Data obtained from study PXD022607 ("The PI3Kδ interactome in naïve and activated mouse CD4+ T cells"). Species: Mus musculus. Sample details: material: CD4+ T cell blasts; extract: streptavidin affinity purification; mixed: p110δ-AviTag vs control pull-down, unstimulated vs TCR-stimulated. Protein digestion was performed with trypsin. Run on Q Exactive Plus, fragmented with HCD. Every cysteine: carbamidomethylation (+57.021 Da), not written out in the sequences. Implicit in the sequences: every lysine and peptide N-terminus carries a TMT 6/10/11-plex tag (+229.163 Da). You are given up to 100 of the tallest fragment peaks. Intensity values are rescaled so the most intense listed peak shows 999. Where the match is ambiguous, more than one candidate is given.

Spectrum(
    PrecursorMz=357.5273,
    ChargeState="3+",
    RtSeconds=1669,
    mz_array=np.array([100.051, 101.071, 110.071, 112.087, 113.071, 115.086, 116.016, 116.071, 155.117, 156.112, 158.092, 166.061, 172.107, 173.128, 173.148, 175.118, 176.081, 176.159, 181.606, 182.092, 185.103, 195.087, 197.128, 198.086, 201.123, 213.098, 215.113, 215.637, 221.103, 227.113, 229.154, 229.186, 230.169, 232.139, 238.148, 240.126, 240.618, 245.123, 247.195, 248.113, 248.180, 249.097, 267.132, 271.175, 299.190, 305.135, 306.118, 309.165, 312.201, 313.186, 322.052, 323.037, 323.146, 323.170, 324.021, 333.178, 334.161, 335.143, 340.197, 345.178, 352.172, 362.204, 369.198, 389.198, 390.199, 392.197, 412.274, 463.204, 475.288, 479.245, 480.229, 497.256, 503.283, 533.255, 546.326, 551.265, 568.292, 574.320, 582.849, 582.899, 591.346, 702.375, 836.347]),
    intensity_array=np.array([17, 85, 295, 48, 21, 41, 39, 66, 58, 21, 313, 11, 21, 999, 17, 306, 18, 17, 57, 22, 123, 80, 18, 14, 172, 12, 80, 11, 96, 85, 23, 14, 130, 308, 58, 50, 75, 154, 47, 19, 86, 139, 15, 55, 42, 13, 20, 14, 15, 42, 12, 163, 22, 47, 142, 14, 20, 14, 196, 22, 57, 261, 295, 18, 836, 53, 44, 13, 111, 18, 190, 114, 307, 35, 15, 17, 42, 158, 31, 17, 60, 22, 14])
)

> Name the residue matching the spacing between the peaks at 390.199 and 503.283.
The gap equals 113.084 and corresponds to leucine or isoleucine (L/I), which has a residue mass of 113.084.

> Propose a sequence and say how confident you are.
CLAQHGR (99%)

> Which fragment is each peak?
| m/z | ion |
|---|---|
| 175.12 | y1+ +R |
| 232.14 | y2+ +G |
| 369.20 | y3+ +H |
| 185.10 | y3++ |
| 497.26 | y4+ +Q |
| 568.29 | y5+ +A |
| 390.20 | b1+ +C |
| 503.28 | b2+ +L |
| 574.32 | b3+ +A |
| 702.38 | b4+ +Q |
| 158.09 | y1-NH3+ |
| 215.11 | y2-NH3+ |
| 352.17 | y3-NH3+ |
| 479.25 | y4-H2O+ |
| 480.23 | y4-NH3+ |
| 240.62 | y4-NH3++ |
| 551.27 | y5-NH3+ |
| 362.20 | a1+ |
| 475.29 | a2+ |
| 546.33 | a3+ |
| 195.09 | int(HG) |
| 313.19 | int(LAQ) |
| 323.15 | int(QHG) |
| 101.07 | immonium Q |
| 110.07 | immonium H |
| 112.09 | immonium R-NH3 |
| 230.17 | tag ion |

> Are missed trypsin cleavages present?
None were missed.